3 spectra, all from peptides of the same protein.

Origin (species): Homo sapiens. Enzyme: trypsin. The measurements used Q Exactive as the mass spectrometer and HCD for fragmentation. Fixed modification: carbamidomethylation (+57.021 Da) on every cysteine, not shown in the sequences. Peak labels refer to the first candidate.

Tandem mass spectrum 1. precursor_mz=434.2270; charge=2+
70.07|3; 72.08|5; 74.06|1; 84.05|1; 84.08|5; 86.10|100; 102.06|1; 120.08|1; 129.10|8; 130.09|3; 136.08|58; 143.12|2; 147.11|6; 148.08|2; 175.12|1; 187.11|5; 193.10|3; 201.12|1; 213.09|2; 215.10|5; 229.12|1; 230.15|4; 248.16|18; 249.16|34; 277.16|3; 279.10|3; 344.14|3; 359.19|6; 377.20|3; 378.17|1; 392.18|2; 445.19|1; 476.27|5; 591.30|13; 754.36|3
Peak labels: 147.11 (y1 +K); 248.16 (y2 +T); 377.20 (y3 +E); 476.27 (y4 +V); 591.30 (y5 +D); 754.36 (y6 +Y); 277.16 (b2 +LY); 392.18 (b3 +D); 129.10 (y1-H2O); 130.09 (y1-NH3); 230.15 (y2-H2O); 359.19 (y3-H2O); 249.16 (a2); 187.11 (internal DV-CO); 201.12 (internal VE-CO); 215.10 (internal DV); 229.12 (internal VE); 279.10 (internal YD); 344.14 (internal DVE); 378.17 (internal YDV); 445.19 (internal DVET); 72.08 (imm(V)); 84.05 (imm(E-H2O)); 84.08 (imm(K-NH3)); 86.10 (imm(L/I)); 102.06 (imm(E)); 136.08 (imm(Y))
Leading candidate: LYDVETK
Probability: 0.99

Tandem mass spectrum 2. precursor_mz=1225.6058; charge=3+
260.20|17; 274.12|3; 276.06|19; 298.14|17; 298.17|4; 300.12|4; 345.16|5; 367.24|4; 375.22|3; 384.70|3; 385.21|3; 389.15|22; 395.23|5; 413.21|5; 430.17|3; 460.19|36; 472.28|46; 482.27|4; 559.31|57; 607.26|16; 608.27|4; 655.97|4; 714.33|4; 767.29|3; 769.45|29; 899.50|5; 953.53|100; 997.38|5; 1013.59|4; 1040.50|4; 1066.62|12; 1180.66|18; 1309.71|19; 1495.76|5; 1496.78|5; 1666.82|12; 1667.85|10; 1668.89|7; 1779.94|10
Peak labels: 260.20 (y2 +IK); 375.22 (y3 +D); 472.28 (y4 +P); 559.31 (y5 +S); 769.45 (y7 +PI); 953.53 (y9 +PS); 1066.62 (y10 +L); 1180.66 (y11 +N); 1309.71 (y12 +E); 1779.94 (y16); 276.06 (b2 +DC); 389.15 (b3 +L); 460.19 (b4 +A); 607.26 (b5 +F); 767.29 (b6 +C); 997.38 (b8 +TE); 274.12 (internal CL); 298.17 (internal LPS); 300.12 (internal SPD); 345.16 (internal CLA); 385.21 (internal SPIS); 395.23 (internal LPSP); 413.21 (internal ISPD); 482.27 (internal PSPIS)
Leading candidate: DCLAFCTEPVFASLANVLGNWENLPSPISPDIK
Probability: 0.99

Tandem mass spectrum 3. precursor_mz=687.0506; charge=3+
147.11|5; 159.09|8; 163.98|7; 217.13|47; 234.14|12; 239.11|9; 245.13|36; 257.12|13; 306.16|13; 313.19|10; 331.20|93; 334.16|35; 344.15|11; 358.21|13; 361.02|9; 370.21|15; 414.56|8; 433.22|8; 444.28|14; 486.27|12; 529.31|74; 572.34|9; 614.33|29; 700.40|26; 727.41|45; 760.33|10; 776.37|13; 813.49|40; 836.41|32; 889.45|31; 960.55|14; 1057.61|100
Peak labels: 147.11 (y1 +K); 234.14 (y2 +S); 331.20 (y3 +P); 444.28 (y4 +I); 572.34 (y5 +Q); 700.40 (y6 +Q); 813.49 (y7 +L); 960.55 (y8 +F); 1057.61 (y9 +P); 529.31 (y9(2+)); 334.16 (b2 +WF); 433.22 (b3 +V); 776.37 (b6 +LDD); 889.45 (b7 +I); 313.19 (y3-H2O); 306.16 (a2); 217.13 (internal PF-CO); 245.13 (internal PF); 257.12 (internal QQ); 344.15 (internal LDD); 358.21 (internal LPF); 370.21 (internal LQQ); 486.27 (internal PFLQ); 614.33 (internal PFLQQ); 727.41 (internal PFLQQI); 159.09 (imm(W))
Leading candidate: WFVLDDILPFLQQIPSK
Probability: 0.99

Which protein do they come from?
SCY1-like protein 2 (SCYL2, Q6P3W7).

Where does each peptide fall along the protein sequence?
DCLAFCTEPVFASLANVLGNWENLPSPISPDIK (113-145), LYDVETK (149-155), WFVLDDILPFLQQIPSK (522-538).

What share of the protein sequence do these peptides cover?
57 of 929 residues covered (6%).